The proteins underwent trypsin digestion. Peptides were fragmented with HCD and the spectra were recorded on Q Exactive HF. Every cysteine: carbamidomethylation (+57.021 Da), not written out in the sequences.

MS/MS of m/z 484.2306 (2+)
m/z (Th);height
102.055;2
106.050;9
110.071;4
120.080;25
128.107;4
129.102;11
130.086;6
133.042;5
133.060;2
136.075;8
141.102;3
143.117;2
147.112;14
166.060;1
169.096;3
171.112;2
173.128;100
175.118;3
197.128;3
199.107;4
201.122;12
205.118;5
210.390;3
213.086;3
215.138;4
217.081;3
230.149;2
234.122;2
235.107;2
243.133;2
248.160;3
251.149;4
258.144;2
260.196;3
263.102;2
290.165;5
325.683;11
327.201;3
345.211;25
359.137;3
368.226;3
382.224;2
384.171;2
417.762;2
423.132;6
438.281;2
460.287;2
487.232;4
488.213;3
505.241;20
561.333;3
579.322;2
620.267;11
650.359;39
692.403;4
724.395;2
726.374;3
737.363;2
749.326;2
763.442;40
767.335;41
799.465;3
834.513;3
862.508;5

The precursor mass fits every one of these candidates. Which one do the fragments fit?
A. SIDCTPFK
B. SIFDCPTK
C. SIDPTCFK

Answer: B (SIFDCPTK). Count of matched b and y ions: 4 for A, 8 for B and 4 for C.

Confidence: secure, 99%
Ions assigned: [(147.112, "y1 +K"), (248.160, "y2 +T"), (345.211, "y3 +P"), (505.241, "y4 +C"), (620.267, "y5 +D"), (767.335, "y6 +F"), (384.171, "y6++"), (201.122, "b2 +SI"), (129.102, "y1-H2O"), (130.086, "y1-NH3"), (230.149, "y2-H2O"), (327.201, "y3-H2O"), (487.232, "y4-H2O"), (488.213, "y4-NH3"), (749.326, "y6-H2O"), (173.128, "a2"), (171.112, "int(PT-CO)"), (199.107, "int(PT)"), (235.107, "int(FD-CO)"), (263.102, "int(FD)"), (359.137, "int(CPT)"), (423.132, "int(FDC)"), (120.080, "Imm-F"), (133.042, "Imm-C(cam)")]